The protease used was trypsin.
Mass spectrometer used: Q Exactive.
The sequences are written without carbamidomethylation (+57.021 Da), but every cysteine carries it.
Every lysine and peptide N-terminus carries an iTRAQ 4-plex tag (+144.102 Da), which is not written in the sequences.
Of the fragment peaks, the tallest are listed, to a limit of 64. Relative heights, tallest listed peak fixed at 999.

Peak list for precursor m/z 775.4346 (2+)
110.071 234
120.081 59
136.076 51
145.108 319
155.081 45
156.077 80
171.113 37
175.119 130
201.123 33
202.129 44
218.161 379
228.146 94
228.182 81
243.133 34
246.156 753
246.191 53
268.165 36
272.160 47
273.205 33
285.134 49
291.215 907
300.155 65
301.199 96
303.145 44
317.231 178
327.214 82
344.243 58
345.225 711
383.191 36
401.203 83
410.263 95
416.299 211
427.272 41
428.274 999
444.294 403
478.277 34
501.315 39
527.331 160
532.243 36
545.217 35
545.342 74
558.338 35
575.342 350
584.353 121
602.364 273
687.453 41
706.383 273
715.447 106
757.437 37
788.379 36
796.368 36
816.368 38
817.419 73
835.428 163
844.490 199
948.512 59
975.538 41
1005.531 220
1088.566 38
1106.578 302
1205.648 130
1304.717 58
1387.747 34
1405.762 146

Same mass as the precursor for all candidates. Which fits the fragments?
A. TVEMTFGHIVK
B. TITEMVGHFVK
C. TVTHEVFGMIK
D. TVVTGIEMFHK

Best fit: D
Looking at matched b and y ions, we get 5 for A, 3 for B, 5 for C and 18 for D.

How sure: almost certain, 99%
Ions assigned: H immonium = 110.071, F immonium = 120.081, cleaved tag = 145.108, internal GI = 171.113, internal VT = 201.123, a1 = 218.161, internal IE = 243.133, b1 = 246.156, internal TGI = 272.160, y1-H2O = 273.205, internal FH = 285.134, y1 = 291.215, internal GIE = 300.155, a2 = 317.231, b2-H2O = 327.214, b2 = 345.225, internal TGIE = 401.203, y2-H2O = 410.263, a3 = 416.299, y2 = 428.274, b3 = 444.294, b4-H2O = 527.331, internal EMFH = 545.217, b4 = 545.342, y3 = 575.342, b5-H2O = 584.353, b5 = 602.364, a6 = 687.453, y4 = 706.383, b6 = 715.447, y5-H2O = 817.419, y5 = 835.428, b7 = 844.490, y6 = 948.512, b8 = 975.538, y7 = 1005.531, y8-H2O = 1088.566, y8 = 1106.578, y9 = 1205.648, y10 = 1304.717